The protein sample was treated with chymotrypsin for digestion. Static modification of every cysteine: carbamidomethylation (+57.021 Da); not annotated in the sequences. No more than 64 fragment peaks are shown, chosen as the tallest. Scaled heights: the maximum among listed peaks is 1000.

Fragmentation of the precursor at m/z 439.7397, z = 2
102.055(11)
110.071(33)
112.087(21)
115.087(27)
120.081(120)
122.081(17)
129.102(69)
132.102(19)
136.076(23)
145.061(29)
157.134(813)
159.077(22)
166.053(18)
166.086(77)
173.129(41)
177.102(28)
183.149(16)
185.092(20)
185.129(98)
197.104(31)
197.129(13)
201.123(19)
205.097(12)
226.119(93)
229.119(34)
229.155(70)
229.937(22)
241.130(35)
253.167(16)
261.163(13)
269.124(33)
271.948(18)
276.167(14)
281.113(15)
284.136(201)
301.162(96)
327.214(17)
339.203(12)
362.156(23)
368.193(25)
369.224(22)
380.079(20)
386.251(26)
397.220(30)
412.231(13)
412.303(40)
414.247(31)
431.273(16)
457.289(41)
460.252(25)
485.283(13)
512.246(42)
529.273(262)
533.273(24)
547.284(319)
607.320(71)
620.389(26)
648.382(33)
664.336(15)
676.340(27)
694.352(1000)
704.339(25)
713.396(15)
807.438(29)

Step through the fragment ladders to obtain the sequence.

The precursor, m/z 439.7397 with charge state 2+, has neutral mass 877.465 Da.

With water plus a proton (19.018) as the starting point, the y ladder from the C-terminus reads:
y1 166.086: +147.068 = F
y2 281.113: +115.027 = D
y? 607.320: +326.207 = residues not identified by this step
y? 694.352: +87.032 = S
y? 807.438: +113.086 = L/I
Going from the last y ion to the whole peptide (MH+): 71.03 = A

The b ions, taken from the N-terminus, build up from a proton (1.007):
b2 185.129: +184.122 = a gap, perhaps A + L/I
b? 485.283: +300.154 = residues not identified by this step
b? 713.396: +228.113 = a gap, perhaps D + L/I, or E + V, or M + P
Delta mass, final b ion to full peptide (MH+ minus water): 147.07 = F

Joining the ladders at b 485.283 and y 607.320: 213.12 = a gap, perhaps G + R, or N + V
Joining the ladders at b 485.283 and y 281.113: 113.08 = L/I

From these steps alone: ALS<gap 213.12>LDF. Each L may be isoleucine.

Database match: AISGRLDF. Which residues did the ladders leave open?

213.12: GR, 213.123 by calculation
The peptide's calculated mass is 877.466 Da.

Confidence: secure, 99%
Matched peaks:
- y6, 694.352
- a2, 157.134
- imm. F, 120.081
- b2, 185.129
- int SGR, 301.162
- y1, 166.086
- y5, 607.320
- int IS-CO, 173.129
- a5, 457.289
- int LD, 229.119
- int ISGR, 414.247
- y7, 807.438
- int SG, 145.061
- y6-H2O, 676.340
- y4-NH3, 533.273
- imm. R-NH3, 112.087
- int IS, 201.123
- int GRL, 327.214
- b7, 713.396
- y2, 281.113
- b5, 485.283